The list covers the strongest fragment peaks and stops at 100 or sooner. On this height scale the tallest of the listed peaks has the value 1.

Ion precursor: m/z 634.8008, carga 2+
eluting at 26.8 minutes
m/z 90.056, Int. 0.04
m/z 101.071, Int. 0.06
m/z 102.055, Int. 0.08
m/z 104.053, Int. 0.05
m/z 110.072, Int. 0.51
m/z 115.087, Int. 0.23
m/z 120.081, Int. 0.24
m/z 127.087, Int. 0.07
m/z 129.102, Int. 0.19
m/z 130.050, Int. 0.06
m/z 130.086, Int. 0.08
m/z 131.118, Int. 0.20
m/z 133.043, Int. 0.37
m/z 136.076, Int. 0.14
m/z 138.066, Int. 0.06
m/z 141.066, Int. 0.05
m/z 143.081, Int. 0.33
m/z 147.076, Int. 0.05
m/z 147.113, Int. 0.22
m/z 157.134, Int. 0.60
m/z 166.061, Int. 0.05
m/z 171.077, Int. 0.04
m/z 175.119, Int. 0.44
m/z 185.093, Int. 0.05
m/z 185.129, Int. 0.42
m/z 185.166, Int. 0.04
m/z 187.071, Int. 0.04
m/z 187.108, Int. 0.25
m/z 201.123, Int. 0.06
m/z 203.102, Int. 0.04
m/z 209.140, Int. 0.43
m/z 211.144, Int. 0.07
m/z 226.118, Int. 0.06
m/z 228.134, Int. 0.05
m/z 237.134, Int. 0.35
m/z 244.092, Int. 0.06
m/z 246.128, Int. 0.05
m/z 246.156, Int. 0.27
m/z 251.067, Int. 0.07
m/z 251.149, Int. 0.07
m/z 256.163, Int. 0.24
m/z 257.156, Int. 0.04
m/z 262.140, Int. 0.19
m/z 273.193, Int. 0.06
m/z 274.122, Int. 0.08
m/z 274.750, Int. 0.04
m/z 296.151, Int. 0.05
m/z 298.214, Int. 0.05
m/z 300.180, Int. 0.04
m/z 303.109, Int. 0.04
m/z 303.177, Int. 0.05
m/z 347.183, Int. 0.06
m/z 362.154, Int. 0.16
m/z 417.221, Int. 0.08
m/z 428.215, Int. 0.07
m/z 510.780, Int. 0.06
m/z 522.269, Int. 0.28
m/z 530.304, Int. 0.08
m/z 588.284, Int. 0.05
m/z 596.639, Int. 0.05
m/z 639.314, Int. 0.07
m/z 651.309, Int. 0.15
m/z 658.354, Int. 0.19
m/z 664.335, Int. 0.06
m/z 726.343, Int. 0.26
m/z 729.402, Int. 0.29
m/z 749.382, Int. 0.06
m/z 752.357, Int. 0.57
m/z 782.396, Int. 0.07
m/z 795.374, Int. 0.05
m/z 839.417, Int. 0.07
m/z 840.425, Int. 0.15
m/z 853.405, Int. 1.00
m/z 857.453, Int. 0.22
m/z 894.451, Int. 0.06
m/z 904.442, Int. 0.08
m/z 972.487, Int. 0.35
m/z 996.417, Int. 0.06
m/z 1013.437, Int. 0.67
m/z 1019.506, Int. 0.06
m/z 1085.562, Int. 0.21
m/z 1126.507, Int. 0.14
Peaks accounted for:
ion	m/z
immonium E	102.055
a2	115.087
immonium F	120.081
immonium C(cam)	133.043
b2	143.081
y1	175.119
y2	246.156
b3	256.163
y4	522.269
y5	651.309
y6	752.357
y7	853.405
y8-NH3	996.417
y8	1013.437
Interpretation: AALC[+57.0215]TTEFEAR
How sure: 99%
Modifications: carbamidomethylation on C4; Chemical formula: C53H85N15O19S; Mass error: +0.3 ppm; Source protein: Ribose 5-phosphate isomerase B (rpiB, Q1D344); Organism: Myxococcus xanthus; Precursor neutral mass: 1267.587 Da
Further peaks fit a co-eluting peptide: ALLDQAQLNQR [z=2] - b2 185.129, b3 298.214, y2 303.177, y3 417.221, y4 530.304, y6 729.402, y7 857.453, y8 972.487, y9 1085.562

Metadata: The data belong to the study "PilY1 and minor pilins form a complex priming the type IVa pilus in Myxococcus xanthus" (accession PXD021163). Sample source (organism): Myxococcus xanthus DK 1622. Sample details: strain: DK1622 derivative. Peptides were produced with trypsin as the protease. Run on Q Exactive.